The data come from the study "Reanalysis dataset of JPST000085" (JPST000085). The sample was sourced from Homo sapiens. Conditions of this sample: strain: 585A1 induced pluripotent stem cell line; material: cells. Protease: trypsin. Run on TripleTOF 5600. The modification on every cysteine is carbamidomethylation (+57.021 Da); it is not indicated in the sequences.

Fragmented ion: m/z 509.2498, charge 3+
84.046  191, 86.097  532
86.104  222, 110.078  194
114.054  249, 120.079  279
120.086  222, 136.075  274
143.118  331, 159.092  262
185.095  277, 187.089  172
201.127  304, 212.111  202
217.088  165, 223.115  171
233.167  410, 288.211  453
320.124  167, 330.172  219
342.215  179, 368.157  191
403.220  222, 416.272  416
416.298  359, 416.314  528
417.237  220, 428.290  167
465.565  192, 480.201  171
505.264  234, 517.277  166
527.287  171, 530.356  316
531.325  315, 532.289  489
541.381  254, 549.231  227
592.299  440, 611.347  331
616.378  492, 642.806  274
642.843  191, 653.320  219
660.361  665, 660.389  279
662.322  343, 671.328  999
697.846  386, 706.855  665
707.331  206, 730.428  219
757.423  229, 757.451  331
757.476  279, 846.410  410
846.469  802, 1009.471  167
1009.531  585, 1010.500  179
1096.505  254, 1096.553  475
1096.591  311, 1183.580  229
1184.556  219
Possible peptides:
* [+42.0106]-AAGTSSYWEDLRK (0.99)
Formula: C67H100N18O23; Calculated monoisotopic mass: 1524.7209 Da; Explained intensity: 35%; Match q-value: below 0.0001
Assigned peaks: {"imm E-H2O": 84.046, "imm L/I": 86.097, "b1": 114.054, "imm Y": 136.075, "imm W": 159.092, "b2": 185.095, "y3": 416.298, "y7++": 505.264, "y4": 531.325, "y9++": 592.299, "y10++": 642.806, "y5": 660.361, "y11-H2O++": 662.322, "y11++": 671.328, "y12-H2O++": 697.846, "y12++": 706.855, "y8": 1096.553, "y9": 1183.580}